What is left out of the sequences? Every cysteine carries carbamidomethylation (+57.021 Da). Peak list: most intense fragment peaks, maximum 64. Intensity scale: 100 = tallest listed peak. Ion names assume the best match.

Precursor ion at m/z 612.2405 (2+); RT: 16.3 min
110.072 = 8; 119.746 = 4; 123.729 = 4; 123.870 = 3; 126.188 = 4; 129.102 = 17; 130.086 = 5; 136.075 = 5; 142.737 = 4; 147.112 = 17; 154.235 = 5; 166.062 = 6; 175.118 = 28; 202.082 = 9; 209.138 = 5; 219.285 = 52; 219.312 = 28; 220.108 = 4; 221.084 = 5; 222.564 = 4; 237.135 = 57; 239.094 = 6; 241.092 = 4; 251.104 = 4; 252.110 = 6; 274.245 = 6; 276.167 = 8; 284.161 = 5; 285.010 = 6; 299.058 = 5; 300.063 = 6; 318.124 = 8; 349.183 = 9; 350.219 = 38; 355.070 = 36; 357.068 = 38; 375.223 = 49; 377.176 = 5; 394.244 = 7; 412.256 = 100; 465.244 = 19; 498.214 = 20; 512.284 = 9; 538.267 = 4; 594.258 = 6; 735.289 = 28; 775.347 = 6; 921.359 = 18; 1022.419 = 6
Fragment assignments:
175.118	y1 +R
377.176	y3 +SD
735.289	y7
921.359	y9 +GE
202.082	b2 +SN
Peptide matches: {"SNTGEGGEDSDR": "probable"}
PTMs: none | Elemental formula: C44H70N16O25 | Precursor error: -2.7 ppm | From protein: Glutamate synthase [NADH] (Glts, M9NFH8) | Taxon: Drosophila melanogaster | Neutral mass: 1222.466 Da | Residues the ladder does not order: S1-N2, G4-E5, G6-D9, S10-D11

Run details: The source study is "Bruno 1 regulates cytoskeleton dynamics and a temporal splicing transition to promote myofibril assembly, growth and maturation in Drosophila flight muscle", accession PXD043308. Sample species: Drosophila melanogaster. The sample: material: flight muscle. Proteins were proteolysed with trypsin. Mass spectrometer Q Exactive HF, fragmentation HCD.